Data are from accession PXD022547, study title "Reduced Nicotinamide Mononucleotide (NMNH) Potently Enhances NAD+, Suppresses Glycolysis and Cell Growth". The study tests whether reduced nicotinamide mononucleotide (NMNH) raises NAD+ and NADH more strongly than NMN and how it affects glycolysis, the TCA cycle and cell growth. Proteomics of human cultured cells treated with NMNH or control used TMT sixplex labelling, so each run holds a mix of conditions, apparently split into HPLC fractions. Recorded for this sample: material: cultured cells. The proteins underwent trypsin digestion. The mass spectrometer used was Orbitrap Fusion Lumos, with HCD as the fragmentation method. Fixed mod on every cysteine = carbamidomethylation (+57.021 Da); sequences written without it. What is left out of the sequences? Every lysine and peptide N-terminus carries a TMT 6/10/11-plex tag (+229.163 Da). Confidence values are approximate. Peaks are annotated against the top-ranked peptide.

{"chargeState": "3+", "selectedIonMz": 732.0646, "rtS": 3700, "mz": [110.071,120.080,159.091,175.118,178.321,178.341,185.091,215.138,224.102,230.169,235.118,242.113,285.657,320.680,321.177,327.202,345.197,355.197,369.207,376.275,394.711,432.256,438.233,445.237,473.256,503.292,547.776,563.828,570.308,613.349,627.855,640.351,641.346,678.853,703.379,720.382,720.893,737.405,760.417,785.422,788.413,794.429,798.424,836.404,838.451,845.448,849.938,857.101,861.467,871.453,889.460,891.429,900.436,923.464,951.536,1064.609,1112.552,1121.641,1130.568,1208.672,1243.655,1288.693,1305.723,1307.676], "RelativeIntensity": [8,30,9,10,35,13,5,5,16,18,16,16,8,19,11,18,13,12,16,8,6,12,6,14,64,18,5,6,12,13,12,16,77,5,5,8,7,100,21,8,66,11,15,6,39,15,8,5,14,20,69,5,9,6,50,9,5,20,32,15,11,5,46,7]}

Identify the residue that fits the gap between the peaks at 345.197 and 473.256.
They sit 128.059 apart, and that matches glutamine (Q) (residue mass 128.059).

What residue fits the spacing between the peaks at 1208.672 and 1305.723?
The gap amounts to 97.051; the matching residue is proline (P) at residue mass 97.053.

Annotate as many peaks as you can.
y1 at 175.118 | y4 at 432.256 | y5 at 503.292 | y6 at 640.351 | y6(2+) at 320.680 | y7 at 737.405 | y7(2+) at 369.207 | y8 at 838.451 | y9 at 951.536 | y11 at 1121.641 | y12 at 1208.672 | y13 at 1305.723 | y17(2+) at 861.467 | b1 at 345.197 | b2 at 473.256 | b3 at 570.308 | b4 at 641.346 | b5 at 788.413 | b6 at 889.460 | b9 at 1130.568 | b10 at 1243.655 | y7-NH3 at 720.382 | y13-NH3 at 1288.693 | b6-H2O at 871.453 | b9-H2O at 1112.552 | a4 at 613.349 | a5 at 760.417 | internal PS at 185.091 | internal LT at 215.138 | internal PSG-H2O at 224.102 | internal PH at 235.118 | internal PSG at 242.113 | internal PSGI at 355.197 | imm H at 110.071 | imm F at 120.080 | intact tag at 230.169

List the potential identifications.
  DQPAFTPSGILTPHALGSR 99%

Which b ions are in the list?
b1, b2, b3, b4, b5, b6, b9 and b10.

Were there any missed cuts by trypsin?
Zero.

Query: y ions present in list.
y1, y4, y5, y6, y7, y8, y9, y11, y12, y13 and y17.

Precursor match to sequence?
The m/z should be 732.0654 in theory, so the error is -1.2 ppm.